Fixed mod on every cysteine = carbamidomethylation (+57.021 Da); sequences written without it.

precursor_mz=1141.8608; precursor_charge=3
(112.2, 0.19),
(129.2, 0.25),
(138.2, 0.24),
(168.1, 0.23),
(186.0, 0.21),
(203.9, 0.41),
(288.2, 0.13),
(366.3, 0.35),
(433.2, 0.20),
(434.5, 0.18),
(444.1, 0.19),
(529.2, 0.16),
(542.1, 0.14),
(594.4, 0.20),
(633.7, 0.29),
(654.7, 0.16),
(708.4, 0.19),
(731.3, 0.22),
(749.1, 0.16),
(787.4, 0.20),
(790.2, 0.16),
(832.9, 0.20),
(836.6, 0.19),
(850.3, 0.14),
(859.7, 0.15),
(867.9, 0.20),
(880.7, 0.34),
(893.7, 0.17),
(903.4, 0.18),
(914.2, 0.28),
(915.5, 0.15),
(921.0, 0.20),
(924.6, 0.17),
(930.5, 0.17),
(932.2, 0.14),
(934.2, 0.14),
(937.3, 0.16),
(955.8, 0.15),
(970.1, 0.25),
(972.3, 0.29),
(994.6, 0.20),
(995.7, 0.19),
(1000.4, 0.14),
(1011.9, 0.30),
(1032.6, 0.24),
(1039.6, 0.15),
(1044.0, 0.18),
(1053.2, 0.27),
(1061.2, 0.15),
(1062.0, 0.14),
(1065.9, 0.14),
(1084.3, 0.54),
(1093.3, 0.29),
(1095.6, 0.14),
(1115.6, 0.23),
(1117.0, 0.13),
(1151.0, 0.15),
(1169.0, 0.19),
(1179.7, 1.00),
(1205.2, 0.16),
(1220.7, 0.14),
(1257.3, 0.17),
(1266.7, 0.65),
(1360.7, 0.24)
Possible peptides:
#1 KAPS(ph)PVATAGQSQGPGPSASTTVSPSDTANCSVTK (95%)
Formula: C137H228N41O57PS
Error: -1.6 ppm
Matched intensity: 35%
Source protein: Sine oculis-binding protein homolog (SOBP, A7XYQ1)
Explained peaks:
(112.2, 0.19) "unknown",
(129.2, 0.25) "y1-H2O",
(138.2, 0.24) "unknown",
(168.1, 0.23) "unknown",
(186.0, 0.21) "unknown",
(203.9, 0.41) "unknown",
(288.2, 0.13) "unknown",
(366.3, 0.35) "b4-H3PO4 or b7^2",
(433.2, 0.20) "unknown",
(434.5, 0.18) "y4",
(444.1, 0.19) "unknown",
(529.2, 0.16) "unknown",
(542.1, 0.14) "y10^2",
(594.4, 0.20) "y5",
(633.7, 0.29) "unknown",
(654.7, 0.16) "unknown",
(708.4, 0.19) "y6",
(731.3, 0.22) "b7",
(749.1, 0.16) "unknown",
(787.4, 0.20) "unknown",
(790.2, 0.16) "unknown",
(832.9, 0.20) "unknown",
(836.6, 0.19) "b19-H3PO4^2",
(850.3, 0.14) "b18^2",
(859.7, 0.15) "unknown",
(867.9, 0.20) "unknown",
(880.7, 0.34) "y8",
(893.7, 0.17) "unknown",
(903.4, 0.18) "b9",
(914.2, 0.28) "unknown",
(915.5, 0.15) "unknown",
(921.0, 0.20) "unknown",
(924.6, 0.17) "unknown",
(930.5, 0.17) "unknown",
(932.2, 0.14) "unknown",
(934.2, 0.14) "unknown",
(937.3, 0.16) "unknown",
(955.8, 0.15) "y19^2",
(970.1, 0.25) "unknown",
(972.3, 0.29) "unknown",
(994.6, 0.20) "unknown",
(995.7, 0.19) "unknown",
(1000.4, 0.14) "unknown",
(1011.9, 0.30) "unknown",
(1032.6, 0.24) "y21^2",
(1039.6, 0.15) "unknown",
(1044.0, 0.18) "unknown",
(1053.2, 0.27) "unknown",
(1061.2, 0.15) "y22^2",
(1062.0, 0.14) "unknown",
(1065.9, 0.14) "unknown",
(1084.3, 0.54) "unknown",
(1093.3, 0.29) "unknown",
(1095.6, 0.14) "unknown",
(1115.6, 0.23) "unknown",
(1117.0, 0.13) "unknown",
(1151.0, 0.15) "unknown",
(1169.0, 0.19) "y24^2",
(1179.7, 1.00) "y11",
(1205.2, 0.16) "unknown",
(1220.7, 0.14) "unknown",
(1257.3, 0.17) "unknown",
(1266.7, 0.65) "y12",
(1360.7, 0.24) "b14"

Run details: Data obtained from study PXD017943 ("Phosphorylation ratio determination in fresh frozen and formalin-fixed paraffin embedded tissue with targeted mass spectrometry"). Source species: Homo sapiens. Experimental condition: material: fresh frozen brain tissue; clinical group: glioblastoma multiforme. Tandem mass spectra were obtained on Orbitrap Fusion Lumos. Expect fragment mass errors of up to 0.5 m/z.